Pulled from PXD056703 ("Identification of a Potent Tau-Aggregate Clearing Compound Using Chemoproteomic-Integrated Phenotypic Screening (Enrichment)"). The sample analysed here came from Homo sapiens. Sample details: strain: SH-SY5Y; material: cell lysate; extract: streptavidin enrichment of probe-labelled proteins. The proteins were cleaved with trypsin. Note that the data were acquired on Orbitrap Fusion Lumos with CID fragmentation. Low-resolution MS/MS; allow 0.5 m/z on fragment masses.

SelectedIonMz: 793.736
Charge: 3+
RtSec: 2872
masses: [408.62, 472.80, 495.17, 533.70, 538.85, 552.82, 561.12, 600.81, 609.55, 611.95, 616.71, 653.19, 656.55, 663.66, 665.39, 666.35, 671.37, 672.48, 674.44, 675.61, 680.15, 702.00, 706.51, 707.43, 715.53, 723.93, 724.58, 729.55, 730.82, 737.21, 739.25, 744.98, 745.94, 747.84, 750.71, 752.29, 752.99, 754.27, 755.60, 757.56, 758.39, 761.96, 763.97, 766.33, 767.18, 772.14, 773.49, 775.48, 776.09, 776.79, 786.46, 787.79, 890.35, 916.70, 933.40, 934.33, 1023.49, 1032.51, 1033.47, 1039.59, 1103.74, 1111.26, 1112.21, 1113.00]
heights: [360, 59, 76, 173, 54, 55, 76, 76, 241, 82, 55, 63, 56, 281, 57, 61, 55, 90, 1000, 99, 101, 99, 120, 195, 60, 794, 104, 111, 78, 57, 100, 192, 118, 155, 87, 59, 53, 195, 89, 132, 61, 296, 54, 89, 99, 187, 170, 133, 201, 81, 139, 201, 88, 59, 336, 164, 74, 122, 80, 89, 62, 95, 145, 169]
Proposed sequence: [TMT6plex]-NK[TMT6plex]DNSSNEVFPQGAEER
P(correct): 0.90
Not ruled out: none close
Chemical formula: C94[13C]8H161N27[15N]2O36
Calculated monoisotopic mass: 2378.1868 Da
Explained intensity: 38%
Bonds covered: 6 of 16
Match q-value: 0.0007
Measured neutral mass: 2378.186 Da
Residues the ladder does not order: N1-D3, N4-S6, N7-E8, P11-Q12, G13-R17
Labelled peaks: [(561.12, "y5"), (786.46, "y7"), (933.40, "y8"), (1032.51, "y9"), (408.62, "b3^2"), (552.82, "b6^2"), (674.44, "b8^2"), (723.93, "b9^2"), (671.37, "y6-18"), (665.39, "b8-18^2"), (787.79, "p-18^3"), (934.33, "y8 iso1"), (1033.47, "y9 iso1")]